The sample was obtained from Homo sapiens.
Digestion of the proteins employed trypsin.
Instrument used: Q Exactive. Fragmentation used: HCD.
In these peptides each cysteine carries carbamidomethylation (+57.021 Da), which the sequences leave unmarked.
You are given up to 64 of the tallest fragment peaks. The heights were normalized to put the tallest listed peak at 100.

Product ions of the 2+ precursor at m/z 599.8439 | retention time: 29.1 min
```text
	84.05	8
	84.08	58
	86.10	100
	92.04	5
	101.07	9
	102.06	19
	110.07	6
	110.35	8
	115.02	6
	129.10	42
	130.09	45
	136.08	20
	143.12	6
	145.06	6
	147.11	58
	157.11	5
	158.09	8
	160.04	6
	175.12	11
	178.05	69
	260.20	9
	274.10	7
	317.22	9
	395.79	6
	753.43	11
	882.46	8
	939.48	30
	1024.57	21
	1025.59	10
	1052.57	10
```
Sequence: RPLESGIEGLK
P(correct): 90%
Monoisotopic mass: 1197.6717 Da; Error: +1.3 ppm; Share of listed intensity explained: 72%; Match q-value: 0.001; Source protein: Transcription initiation factor TFIID subunit 4B (TAF4B, Q92750)
Peak assignments: E-H2O immonium at 84.05, K-NH3 immonium at 84.08, L/I immonium at 86.10, E immonium at 102.06, y1-H2O+ at 129.10, y1-NH3+ at 130.09, SG internal at 145.06, y1+ at 147.11, y2+ at 260.20, ESG internal at 274.10, y3+ at 317.22, b7+ at 753.43, b8+ at 882.46, b9+ at 939.48, y10-H2O+ at 1024.57, b10+ at 1052.57